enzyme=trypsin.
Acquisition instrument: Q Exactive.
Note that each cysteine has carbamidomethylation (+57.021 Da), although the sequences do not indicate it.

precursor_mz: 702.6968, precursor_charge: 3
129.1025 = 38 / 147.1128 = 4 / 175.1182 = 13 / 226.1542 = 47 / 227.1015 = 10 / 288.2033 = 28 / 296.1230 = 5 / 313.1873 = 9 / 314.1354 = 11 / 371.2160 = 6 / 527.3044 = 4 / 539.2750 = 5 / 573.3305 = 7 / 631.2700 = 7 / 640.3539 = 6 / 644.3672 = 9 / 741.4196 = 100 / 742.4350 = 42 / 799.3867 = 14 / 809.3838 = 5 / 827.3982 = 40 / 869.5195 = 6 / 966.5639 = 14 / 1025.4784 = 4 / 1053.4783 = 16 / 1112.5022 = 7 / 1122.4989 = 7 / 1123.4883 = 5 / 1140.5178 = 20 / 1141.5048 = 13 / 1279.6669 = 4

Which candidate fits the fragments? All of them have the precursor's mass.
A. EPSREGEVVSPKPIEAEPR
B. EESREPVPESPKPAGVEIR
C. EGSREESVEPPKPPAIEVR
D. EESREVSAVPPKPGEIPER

B
Matched b and y ions: 3 for A, 14 for B, 1 for C and 2 for D.

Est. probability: 99%
Peak annotations: 741.4196 y7 | 226.1542 internal PK | 827.3982 b7 | 288.2033 y2 | 1140.5178 b10 | 1053.4783 b9 | 966.5639 y9 | 175.1182 y1 | 314.1354 internal PES | 227.1015 internal EP | 313.1873 internal SPK | 644.3672 y6 | 1122.4989 b10-H2O | 573.3305 y5 | 631.2700 b5 | 371.2160 y7++ | 640.3539 y12++ | 869.5195 y8 | 809.3838 b7-H2O | 296.1230 internal PES-H2O | 1123.4883 b10-NH3 | 527.3044 y10++